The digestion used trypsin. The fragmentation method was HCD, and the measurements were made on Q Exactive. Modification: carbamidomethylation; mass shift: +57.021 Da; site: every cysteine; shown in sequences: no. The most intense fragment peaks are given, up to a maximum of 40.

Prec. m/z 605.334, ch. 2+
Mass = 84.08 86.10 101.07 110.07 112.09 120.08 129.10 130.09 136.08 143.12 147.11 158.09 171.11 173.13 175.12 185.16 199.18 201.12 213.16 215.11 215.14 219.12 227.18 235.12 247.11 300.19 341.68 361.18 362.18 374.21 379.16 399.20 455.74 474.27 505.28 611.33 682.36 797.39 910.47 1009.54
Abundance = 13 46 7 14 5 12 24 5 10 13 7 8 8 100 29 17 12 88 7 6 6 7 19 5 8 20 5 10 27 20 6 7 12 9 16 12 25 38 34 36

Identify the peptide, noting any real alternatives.
TVVIDAHLGER (high, 99%)

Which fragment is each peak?
175.12 y1
361.18 y3
474.27 y4
611.33 y5
682.36 y6
341.68 y6++
797.39 y7
399.20 y7++
910.47 y8
455.74 y8++
1009.54 y9
505.28 y9++
201.12 b2
300.19 b3
158.09 y1-NH3
173.13 a2
143.12 int. LG-CO
171.11 int. LG
185.16 int. VI-CO
213.16 int. VI
86.10 imm L/I
110.07 imm H
112.09 imm R-NH3